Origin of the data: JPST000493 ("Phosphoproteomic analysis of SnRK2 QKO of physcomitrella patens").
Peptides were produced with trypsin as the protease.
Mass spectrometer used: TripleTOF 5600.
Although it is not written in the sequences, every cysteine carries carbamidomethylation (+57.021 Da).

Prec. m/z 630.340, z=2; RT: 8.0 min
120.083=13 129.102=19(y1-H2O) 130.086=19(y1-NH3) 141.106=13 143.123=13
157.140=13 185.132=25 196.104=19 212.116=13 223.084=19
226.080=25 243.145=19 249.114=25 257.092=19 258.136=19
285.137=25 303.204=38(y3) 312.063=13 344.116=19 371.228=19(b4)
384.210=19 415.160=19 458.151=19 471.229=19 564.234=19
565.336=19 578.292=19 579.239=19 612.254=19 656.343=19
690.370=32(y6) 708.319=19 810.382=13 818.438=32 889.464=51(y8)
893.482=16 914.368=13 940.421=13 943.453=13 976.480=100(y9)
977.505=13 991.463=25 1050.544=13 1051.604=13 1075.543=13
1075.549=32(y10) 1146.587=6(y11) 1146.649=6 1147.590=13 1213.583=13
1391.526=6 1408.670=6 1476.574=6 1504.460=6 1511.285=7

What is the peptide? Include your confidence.
IAVSAQNSWVGK - firm, 99%

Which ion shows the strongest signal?
Ion: y9. m/z: 976.480. Corresponds to the last 9 residues (SAQNSWVGK), charge 1+.

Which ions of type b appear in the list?
b4.

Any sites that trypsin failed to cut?
No site was missed.